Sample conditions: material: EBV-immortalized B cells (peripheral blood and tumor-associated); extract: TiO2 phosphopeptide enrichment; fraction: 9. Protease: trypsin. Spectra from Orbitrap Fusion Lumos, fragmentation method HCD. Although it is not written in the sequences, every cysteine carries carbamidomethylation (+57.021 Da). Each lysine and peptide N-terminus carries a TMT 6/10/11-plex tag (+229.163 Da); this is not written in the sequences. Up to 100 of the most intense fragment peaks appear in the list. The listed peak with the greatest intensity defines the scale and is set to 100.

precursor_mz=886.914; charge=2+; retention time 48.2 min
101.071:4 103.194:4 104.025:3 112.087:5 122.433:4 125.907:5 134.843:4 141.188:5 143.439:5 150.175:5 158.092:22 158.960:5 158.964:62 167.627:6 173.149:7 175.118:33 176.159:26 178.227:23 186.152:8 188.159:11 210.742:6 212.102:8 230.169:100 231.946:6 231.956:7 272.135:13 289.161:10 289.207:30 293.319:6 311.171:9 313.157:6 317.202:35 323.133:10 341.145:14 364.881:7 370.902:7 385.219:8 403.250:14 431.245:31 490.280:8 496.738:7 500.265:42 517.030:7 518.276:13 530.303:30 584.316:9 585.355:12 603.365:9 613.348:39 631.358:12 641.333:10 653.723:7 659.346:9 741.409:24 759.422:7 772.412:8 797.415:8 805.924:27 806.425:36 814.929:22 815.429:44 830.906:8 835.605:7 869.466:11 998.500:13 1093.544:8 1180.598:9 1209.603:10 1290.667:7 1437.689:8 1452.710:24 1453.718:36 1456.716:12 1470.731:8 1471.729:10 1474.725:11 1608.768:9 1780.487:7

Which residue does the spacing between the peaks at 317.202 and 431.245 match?
gap=114.043; residue=asparagine (N); residue mass=114.043

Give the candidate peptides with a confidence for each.
SNS[Phospho]IQQM[Oxidation]EQLNR [very strong]

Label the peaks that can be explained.
175.118  y(1)+ +R
289.161  y(2)+ +N
530.303  y(4)+ +QL
659.346  y(5)+ +E
317.202  b(1)+ +S
431.245  b(2)+ +N
158.092  y(1)-NH3+
272.135  y(2)-NH3+
385.219  y(3)-NH3+
641.333  y(5)-H2O+
998.500  y(8)-CH4SO+
500.265  b(3)-H3PO4+
613.348  b(4)-H3PO4+
741.409  b(5)-H3PO4+
869.466  b(6)-H3PO4+
289.207  a(1)+
403.250  a(2)+
101.071  immonium Q
112.087  immonium R-NH3
230.169  cleaved tag